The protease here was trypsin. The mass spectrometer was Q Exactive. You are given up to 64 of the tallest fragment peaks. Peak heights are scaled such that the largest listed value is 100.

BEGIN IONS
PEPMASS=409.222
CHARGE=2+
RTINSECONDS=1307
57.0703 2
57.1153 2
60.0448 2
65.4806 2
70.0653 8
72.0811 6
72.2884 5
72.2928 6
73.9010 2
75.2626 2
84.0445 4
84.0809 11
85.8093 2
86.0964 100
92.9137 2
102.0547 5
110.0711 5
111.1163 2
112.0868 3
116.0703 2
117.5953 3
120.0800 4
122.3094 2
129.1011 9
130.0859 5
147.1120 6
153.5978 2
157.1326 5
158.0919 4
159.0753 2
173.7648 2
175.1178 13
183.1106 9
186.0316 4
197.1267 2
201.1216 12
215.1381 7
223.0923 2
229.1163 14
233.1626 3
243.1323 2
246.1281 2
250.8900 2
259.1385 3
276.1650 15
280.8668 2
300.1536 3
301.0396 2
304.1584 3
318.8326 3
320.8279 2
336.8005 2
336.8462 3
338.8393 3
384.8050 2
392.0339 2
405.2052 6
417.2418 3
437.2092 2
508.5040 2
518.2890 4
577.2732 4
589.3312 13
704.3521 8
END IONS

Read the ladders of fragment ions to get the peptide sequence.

Precursor (2+) at m/z 409.222: neutral mass 816.429 Da.

From a start of water plus a proton (19.018), the y ions read from the C-terminal end:
y1 175.1178: +156.1000 = R
y2 276.1650: +101.0472 = T
y3 405.2052: +129.0402 = E
y4 518.2890: +113.0838 = L/I
y5 589.3312: +71.0422 = A
y6 704.3521: +115.0209 = D
MH+ minus the last y ion: 113.08 = L/I

The b ladder begins at 1.007 (a proton) and is read from the N-terminus:
b2 229.1163: +228.1090 = a gap that may be D + L/I, or E + V, or M + P (this step gives no order)
b3 300.1536: +71.0373 = A

The peptide assignment is LDALETR, for which the calculated mass is 816.434 Da. Note that the steps do not separate L from I.

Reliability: 99%
Ion assignments: 86.0964 (immonium L/I), 276.1650 (y2), 229.1163 (b2), 175.1178 (y1), 589.3312 (y5), 201.1216 (a2), 704.3521 (y6), 215.1381 (int LE-CO), 405.2052 (y3), 102.0547 (immonium E), 84.0445 (immonium E-H2O), 518.2890 (y4), 158.0919 (y1-NH3), 259.1385 (y2-NH3), 112.0868 (immonium R-NH3), 300.1536 (b3), 243.1323 (int LE)